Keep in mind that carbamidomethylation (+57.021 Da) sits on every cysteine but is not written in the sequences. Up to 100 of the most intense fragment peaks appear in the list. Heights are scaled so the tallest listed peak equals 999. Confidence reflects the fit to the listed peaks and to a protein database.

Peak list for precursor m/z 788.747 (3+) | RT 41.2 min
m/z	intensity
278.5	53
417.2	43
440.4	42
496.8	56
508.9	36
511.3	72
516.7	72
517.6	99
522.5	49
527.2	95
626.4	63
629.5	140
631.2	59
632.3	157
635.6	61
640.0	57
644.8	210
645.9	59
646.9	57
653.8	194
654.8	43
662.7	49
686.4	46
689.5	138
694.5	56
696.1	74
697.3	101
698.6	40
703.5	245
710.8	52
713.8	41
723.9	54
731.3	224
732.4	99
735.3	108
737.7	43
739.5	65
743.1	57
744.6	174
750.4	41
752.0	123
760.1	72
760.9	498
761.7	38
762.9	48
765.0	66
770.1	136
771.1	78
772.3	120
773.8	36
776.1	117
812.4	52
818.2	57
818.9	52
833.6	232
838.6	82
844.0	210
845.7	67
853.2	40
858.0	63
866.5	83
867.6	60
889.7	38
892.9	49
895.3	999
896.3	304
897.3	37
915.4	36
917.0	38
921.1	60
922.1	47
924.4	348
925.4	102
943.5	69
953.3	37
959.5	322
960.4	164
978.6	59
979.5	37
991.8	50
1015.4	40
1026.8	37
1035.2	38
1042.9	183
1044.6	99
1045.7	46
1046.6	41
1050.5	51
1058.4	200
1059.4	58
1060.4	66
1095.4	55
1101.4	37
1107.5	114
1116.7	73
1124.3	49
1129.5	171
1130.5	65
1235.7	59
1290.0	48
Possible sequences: {"YISDRFLPDKAVDLVDEAAAR": 0.99}
Mods: none
Molecular formula: C105H166N28O34
Calculated mass: 2363.2121 Da
Intensity explained: 49%
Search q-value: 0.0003
From protein: Chaperone protein ClpB (clpB, B2UQD4)
Order not shown by the fragments: Y1-I2, S3-D4, R5-L7, P8-D9, E17-R21
Assigned peaks:
* 629.5 = y12^2 or y17^3
* 632.3 = y6
* 644.8 = b11-18^2
* 653.8 = b11^2
* 703.5 = b12^2
* 731.3 = y7
* 732.4 = y7 isotope
* 735.3 = y14^2
* 752.0 = b13-18^2
* 760.9 = b13^2
* 895.3 = b7
* 896.3 = b7 isotope
* 924.4 = b16^2
* 943.5 = y17^2
* 959.5 = y9
* 960.4 = y9 isotope
* 1044.6 = y19^2
* 1058.4 = y10
* 1059.4 = y10 isotope
* 1107.5 = b9
* 1129.5 = y11
* 1130.5 = y11 isotope
* 1235.7 = b10

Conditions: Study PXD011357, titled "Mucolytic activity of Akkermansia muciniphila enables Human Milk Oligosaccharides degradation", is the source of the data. Sample origin: Akkermansia muciniphila ATCC BAA-835. Sample conditions: strain: Muc T (ATCC BAA-835); material: cells; genotype: wild type; medium: basal medium with 0.5% purified mucin; time: 15 h. Proteins were digested with trypsin. MS instrument: LTQ Orbitrap | fragmentation: CID. Fragments were measured at unit resolution, so match them within 0.5 m/z.